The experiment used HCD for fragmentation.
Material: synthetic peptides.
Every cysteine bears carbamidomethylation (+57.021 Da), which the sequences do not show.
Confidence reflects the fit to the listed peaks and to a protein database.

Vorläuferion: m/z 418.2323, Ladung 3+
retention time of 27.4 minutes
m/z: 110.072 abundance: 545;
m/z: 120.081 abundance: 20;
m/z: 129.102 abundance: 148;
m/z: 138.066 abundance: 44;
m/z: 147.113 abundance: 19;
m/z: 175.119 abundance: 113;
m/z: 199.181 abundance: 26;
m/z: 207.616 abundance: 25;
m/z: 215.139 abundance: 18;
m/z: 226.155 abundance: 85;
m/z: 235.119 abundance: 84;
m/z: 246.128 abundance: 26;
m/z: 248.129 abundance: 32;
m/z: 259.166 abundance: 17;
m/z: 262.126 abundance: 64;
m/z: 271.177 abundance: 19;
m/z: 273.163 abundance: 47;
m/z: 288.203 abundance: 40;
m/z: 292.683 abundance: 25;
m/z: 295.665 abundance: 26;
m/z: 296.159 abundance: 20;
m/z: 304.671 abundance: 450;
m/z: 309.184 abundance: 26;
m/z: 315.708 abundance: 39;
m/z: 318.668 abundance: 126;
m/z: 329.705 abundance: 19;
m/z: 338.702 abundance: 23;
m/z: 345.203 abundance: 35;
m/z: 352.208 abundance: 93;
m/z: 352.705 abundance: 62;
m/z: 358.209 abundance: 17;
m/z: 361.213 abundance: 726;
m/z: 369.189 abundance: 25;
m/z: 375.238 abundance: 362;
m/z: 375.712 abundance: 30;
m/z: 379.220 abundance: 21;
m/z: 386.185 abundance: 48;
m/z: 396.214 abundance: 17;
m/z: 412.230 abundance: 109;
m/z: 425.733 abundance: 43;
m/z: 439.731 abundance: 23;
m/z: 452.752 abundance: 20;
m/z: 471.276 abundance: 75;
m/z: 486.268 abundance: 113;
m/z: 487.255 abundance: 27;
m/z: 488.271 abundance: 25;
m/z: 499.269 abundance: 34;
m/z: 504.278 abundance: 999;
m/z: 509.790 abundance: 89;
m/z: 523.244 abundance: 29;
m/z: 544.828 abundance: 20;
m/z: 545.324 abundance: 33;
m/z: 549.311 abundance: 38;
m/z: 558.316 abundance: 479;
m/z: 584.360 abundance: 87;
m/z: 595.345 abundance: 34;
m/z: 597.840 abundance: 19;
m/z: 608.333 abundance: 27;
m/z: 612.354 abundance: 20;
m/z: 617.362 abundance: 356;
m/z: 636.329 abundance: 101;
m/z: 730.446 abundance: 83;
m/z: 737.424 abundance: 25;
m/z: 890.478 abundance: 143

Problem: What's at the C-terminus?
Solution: Arginine, R.

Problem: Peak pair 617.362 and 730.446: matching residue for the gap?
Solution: With a residue mass of 113.084, leucine or isoleucine (L/I) matches the gap of 113.084.

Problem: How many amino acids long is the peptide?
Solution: Peptide length = 10 residues.

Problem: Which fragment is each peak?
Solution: Imm-H 110.072, y1 175.119, int PK 226.155, b2 235.119, b4^2 262.126, y2-NH3 271.177, y2 288.203, y5^2 309.184, b5^2 318.668, b3-H2O 345.203, y3-NH3 358.209, y3 375.238, int PKC 386.185, precursor-H2O^3 412.230, b7^2 439.731, y4-H2O 486.268, y4-NH3 487.255, int PKCL 499.269, y4 504.278, y8^2 509.790, b4 523.244, y9-H2O^2 549.311, y9^2 558.316, a5 608.333, int PKCLL 612.354, y5 617.362, b5 636.329, y6 730.446, y7 890.478

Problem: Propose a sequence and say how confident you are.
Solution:
1. HPKCLLESLR: firm, 99%

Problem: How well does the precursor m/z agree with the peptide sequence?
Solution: Taking 418.2325 as the calculated m/z, the error equals -0.6 ppm.